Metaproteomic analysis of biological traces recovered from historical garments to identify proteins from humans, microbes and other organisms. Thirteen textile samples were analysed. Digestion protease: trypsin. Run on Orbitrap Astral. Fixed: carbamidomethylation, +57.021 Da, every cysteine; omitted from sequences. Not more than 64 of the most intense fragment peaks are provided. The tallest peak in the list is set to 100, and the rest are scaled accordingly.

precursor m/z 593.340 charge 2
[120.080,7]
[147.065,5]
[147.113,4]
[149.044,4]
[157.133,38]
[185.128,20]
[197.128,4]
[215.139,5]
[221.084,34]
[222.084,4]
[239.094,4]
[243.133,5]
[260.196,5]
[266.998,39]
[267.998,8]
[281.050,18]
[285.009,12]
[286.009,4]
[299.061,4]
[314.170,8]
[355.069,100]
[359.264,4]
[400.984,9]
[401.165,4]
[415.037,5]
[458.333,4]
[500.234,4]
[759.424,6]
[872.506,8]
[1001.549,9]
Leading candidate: AIEIDADVVLK
Reliability: high, 99%
Chemical formula: C53H92N12O18; Calculated monoisotopic mass: 1184.6653 Da; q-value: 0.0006; Precursor neutral mass: 1184.665 Da; Residues the ladder does not order: A1-I2, D5-D7
Peak labels:
  147.113 y(1)
  157.133 a(2)
  185.128 b(2)
  260.196 y(2)
  314.170 b(3)
  359.264 y(3)
  401.165 internal DADV
  458.333 y(4)
  759.424 y(7)
  872.506 y(8)
  1001.549 y(9)